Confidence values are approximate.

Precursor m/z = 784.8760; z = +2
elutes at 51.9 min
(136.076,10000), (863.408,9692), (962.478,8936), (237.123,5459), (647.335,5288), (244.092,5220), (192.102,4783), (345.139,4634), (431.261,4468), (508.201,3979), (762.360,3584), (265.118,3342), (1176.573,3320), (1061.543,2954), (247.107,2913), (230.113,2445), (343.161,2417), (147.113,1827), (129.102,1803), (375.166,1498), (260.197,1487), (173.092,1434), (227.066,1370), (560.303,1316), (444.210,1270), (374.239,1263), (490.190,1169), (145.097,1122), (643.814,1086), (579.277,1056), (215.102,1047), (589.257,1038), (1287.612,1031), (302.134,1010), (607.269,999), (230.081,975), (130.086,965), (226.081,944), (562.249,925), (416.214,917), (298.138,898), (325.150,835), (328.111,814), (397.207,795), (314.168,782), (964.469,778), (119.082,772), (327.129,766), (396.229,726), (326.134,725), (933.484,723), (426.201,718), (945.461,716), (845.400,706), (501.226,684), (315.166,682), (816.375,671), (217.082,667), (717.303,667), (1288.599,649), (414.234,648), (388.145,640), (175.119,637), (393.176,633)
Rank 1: YTQDVVTDSEGNLK (high)
PTMs: none
Monoisotopic mass: 1567.7366 Da
Precursor mass error: +0.6 ppm
Matched intensity: 80%
Backbone bonds with an ion: 12 of 13
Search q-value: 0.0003
Stretches of unproven order: Y1-T2
Peaks accounted for: y1-18 (129.102), y1-17 (130.086), imm(Y) (136.076), y1 (147.113), internal DV (215.102), internal TD (217.082), internal TQ (230.113), a2 (237.123), internal QD (244.092), b2-18 (247.107), y2 (260.197), b2 (265.118), internal DVV (314.168), internal TQD-18 (327.129), internal QDV (343.161), internal TQD (345.139), y3 (374.239), b3-18 (375.166), internal SEGN (388.145), b3 (393.176), y4-17 (414.234), y4 (431.261), internal TQDV (444.210), b4-18 (490.190), b4 (508.201), y5 (560.303), a5 (579.277), b5-18 (589.257), b5 (607.269), y12-18^2+ (643.814), y6 (647.335), y7 (762.360), y8-18 (845.400), y8 (863.408), y9 (962.478), y10 (1061.543), y11 (1176.573), y12-17 (1287.612)

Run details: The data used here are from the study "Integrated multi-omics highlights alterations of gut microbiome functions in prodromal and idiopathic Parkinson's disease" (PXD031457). Recorded for this sample: organism: human gut metagenome; material: feces. Enzyme: trypsin. What were the spectra measured on? Q Exactive HF.